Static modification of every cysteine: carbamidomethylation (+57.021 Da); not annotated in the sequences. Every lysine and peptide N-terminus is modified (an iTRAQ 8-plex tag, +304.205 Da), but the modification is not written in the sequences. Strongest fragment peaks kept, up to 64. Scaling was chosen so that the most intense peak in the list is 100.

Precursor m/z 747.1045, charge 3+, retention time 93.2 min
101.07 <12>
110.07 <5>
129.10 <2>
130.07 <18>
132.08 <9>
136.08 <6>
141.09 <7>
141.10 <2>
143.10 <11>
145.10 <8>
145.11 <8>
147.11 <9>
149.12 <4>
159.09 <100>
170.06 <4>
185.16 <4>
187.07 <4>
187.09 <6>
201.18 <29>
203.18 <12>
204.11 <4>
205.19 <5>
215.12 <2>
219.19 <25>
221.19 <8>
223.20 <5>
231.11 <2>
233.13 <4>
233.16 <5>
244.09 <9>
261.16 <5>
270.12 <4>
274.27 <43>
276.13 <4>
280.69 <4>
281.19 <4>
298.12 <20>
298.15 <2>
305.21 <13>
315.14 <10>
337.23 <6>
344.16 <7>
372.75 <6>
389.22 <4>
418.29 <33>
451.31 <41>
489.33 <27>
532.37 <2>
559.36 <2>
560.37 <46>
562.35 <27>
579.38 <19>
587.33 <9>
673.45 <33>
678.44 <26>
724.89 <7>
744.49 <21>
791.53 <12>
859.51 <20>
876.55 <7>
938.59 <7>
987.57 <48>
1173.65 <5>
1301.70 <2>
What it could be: {"LAALADQWQFLVQK": "confident, 99%"}
Chemical formula: C91[13C]14H167N25[15N]2O26; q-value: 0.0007; From protein: Spectrin alpha chain, non-erythrocytic 1 (SPTAN1, Q13813); Location: 1633-1646; Species: Homo sapiens; Residues whose order the peaks leave open: none
Peak annotations: imm W at 159.09, b7 at 987.57, b3 at 560.37, y1 at 451.31, b4 at 673.45, b1 at 418.29, b2 at 489.33, y2-17 at 562.35, y3 at 678.44, b5 at 744.49, b6 at 859.51, y2 at 579.38, cleaved tag at 305.21, y4 at 791.53, imm Q at 101.07, int QW at 315.14, int DQ at 244.09, y5 at 938.59, int FL-28 at 233.16, b8 at 1173.65, int FL at 261.16, int QFL at 389.22, int QF at 276.13, int AD at 187.07, a3 at 532.37, b9 at 1301.70

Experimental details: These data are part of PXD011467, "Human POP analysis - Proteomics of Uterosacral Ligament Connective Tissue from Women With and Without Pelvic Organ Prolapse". In terms of species, the sample is from Homo sapiens. Sample conditions: material: uterosacral ligament connective tissue. Proteins were subjected to digestion with trypsin. The mass spectrometer used for acquisition was Q Exactive.